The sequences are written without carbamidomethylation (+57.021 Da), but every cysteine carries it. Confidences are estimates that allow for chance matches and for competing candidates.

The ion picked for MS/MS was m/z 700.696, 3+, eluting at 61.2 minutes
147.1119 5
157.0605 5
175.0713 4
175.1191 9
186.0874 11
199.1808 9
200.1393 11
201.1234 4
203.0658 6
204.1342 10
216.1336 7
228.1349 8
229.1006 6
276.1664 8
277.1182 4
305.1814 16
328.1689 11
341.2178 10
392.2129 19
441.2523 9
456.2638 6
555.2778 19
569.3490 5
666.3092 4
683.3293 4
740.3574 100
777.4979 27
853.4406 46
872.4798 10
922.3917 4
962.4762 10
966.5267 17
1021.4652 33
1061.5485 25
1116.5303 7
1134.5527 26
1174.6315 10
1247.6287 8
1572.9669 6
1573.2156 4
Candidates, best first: {"SDFESKPMVLLIGQYSTGK": "near certain"}
Theoretical neutral mass: 2099.0609 Da
Source protein: Eh domain containing/past-1-related (A0A3Q0KGY0)
Organism: Schistosoma mansoni
Precursor neutral mass: 2099.066 Da
Order not fixed by the main ion series: S1-D2, F3-M8
Peak labels: 147.1119 [y_1] | 204.1342 [y_2] | 305.1814 [y_3] | 392.2129 [y_4] | 555.2778 [y_5] | 683.3293 [y_6] | 740.3574 [y_7] | 853.4406 [y_8] | 966.5267 [y_9] | 203.0658 [b_2] | 922.3917 [b_8] | 1021.4652 [b_9] | 1134.5527 [b_10] | 1247.6287 [b_11] | 666.3092 [y_6-NH3] | 1116.5303 [b_10-H2O] | 175.0713 [a_2] | 186.0874 [internal GQ] | 216.1336 [internal SK] | 229.1006 [internal PM] | 277.1182 [internal FE] | 328.1689 [internal PMV] | 441.2523 [internal PMVL] | 456.2638 [internal KPMV]

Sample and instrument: The sample analysed here came from Schistosoma mansoni. Sample details: material: esophageal fragment; time: adult, 45 days after mouse infection. Proteins were cut into peptides with trypsin.